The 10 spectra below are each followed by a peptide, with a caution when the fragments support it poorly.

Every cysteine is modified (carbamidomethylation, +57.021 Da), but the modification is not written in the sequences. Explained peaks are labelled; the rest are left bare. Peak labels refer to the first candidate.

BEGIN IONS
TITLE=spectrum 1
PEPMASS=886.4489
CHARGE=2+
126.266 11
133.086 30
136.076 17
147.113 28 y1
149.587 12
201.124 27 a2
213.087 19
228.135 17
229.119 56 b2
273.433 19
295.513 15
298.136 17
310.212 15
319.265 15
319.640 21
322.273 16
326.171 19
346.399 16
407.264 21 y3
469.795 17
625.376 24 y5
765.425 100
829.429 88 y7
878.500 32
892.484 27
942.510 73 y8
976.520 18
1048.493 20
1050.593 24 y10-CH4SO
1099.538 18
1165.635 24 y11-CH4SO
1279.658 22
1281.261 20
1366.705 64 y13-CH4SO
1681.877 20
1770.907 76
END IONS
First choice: LDLSNDTALGM(+15.99)AFFLK [90%]
Matched intensity: 41%; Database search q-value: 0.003

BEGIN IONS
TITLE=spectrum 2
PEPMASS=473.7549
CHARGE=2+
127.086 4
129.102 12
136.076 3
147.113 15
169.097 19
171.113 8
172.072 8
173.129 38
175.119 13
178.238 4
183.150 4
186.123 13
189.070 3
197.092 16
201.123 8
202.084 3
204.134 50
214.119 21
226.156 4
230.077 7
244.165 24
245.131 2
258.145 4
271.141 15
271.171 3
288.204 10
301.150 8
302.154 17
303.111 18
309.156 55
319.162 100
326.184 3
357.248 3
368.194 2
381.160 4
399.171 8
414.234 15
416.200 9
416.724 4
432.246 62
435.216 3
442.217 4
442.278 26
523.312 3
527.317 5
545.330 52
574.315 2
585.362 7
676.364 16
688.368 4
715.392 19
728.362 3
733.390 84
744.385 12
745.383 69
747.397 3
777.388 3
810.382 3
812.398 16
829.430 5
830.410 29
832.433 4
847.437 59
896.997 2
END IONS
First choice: no peptide assigned

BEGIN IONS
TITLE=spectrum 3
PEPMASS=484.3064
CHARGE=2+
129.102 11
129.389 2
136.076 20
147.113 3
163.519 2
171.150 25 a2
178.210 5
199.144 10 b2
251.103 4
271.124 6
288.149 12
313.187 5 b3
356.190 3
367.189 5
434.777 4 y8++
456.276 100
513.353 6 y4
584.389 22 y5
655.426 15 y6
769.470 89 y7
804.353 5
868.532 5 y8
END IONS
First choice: VVNAAIKPR [95%]
Matched intensity: 50%; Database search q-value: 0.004

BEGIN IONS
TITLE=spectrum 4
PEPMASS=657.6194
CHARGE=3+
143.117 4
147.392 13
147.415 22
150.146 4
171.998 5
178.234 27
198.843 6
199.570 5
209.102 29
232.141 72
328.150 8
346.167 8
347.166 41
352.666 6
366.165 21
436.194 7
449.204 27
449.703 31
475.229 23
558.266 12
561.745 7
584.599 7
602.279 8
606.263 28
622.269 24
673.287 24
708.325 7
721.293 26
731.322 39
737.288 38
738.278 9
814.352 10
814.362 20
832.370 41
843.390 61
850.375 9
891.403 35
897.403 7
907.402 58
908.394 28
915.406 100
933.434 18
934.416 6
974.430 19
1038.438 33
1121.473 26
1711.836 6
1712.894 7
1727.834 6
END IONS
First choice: none found

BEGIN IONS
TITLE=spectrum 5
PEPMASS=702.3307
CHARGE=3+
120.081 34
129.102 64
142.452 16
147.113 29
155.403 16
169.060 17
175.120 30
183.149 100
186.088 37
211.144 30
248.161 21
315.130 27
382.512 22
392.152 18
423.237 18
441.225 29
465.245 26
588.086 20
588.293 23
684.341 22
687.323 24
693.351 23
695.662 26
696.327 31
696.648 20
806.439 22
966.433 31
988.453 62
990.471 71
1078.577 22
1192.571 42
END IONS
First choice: unknown

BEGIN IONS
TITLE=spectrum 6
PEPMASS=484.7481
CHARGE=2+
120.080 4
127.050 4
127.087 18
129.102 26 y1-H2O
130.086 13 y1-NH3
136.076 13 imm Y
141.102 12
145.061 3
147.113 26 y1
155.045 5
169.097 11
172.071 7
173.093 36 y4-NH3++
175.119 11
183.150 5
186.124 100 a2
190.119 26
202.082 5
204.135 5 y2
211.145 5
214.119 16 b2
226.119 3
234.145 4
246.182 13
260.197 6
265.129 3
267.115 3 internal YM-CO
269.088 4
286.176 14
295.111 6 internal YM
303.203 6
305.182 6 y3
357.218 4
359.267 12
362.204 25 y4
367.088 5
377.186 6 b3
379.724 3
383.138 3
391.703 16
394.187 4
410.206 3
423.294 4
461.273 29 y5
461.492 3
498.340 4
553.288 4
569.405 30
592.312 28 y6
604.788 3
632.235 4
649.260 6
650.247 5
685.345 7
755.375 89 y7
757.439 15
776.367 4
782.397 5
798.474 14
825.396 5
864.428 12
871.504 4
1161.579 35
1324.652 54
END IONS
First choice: NVYMVGTGK [99%]
Matched intensity: 49%; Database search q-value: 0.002

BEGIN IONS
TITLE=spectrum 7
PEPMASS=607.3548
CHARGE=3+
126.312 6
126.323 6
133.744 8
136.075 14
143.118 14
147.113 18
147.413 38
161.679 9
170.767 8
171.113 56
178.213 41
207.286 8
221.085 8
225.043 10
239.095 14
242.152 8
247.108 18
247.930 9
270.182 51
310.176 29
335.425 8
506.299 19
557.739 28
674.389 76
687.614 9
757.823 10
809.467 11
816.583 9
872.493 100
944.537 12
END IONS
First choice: no peptide assigned

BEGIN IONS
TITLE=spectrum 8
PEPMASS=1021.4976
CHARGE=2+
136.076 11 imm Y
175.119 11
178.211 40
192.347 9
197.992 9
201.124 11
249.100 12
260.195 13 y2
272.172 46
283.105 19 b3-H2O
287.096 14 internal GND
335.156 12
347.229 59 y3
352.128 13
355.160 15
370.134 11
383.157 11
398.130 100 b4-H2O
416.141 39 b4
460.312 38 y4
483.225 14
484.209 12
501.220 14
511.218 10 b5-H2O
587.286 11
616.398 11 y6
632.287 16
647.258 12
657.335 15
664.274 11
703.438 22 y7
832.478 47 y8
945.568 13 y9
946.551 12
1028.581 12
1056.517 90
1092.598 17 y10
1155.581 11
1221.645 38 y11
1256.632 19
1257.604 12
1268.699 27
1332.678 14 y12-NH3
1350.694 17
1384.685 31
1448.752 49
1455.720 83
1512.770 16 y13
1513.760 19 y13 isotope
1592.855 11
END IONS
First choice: EGNDLYQEM(+15.99)IESGVISLK picked at isotope +1 [90%]
Matched intensity: 43%

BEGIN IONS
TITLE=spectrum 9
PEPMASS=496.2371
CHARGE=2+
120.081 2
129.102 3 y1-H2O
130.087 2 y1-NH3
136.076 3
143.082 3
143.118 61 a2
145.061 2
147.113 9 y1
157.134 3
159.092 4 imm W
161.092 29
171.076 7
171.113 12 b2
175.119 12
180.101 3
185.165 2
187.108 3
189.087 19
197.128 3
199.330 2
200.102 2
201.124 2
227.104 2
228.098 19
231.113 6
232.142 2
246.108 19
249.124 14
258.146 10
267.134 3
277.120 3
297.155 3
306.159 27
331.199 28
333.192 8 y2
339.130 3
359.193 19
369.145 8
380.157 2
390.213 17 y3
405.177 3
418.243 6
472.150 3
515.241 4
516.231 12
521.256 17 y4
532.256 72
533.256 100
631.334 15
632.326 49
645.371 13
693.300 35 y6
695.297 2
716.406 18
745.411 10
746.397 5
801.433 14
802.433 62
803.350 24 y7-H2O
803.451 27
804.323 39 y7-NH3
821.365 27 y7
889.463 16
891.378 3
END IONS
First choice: GIQGDMGWK [95%]
Matched intensity: 27%; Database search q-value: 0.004

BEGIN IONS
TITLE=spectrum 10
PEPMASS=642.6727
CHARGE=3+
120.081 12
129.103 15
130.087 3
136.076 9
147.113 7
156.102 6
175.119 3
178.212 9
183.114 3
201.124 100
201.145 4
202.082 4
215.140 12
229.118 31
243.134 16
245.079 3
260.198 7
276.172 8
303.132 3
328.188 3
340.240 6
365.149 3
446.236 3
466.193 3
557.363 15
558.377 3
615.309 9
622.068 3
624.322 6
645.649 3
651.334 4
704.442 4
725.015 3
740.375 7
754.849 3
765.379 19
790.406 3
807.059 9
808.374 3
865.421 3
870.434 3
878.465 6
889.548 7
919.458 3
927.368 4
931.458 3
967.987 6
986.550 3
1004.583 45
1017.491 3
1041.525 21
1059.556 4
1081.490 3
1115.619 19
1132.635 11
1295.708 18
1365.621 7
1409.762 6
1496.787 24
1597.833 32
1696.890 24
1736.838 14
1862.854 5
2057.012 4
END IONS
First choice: unidentified

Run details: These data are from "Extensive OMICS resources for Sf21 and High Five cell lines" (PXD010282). The study covers Spodoptera frugiperda and Trichoplusia ni. Digestion protease: trypsin. Peaks come from MaxQuant's processed lists, in which most multiply charged fragments are given as 1+.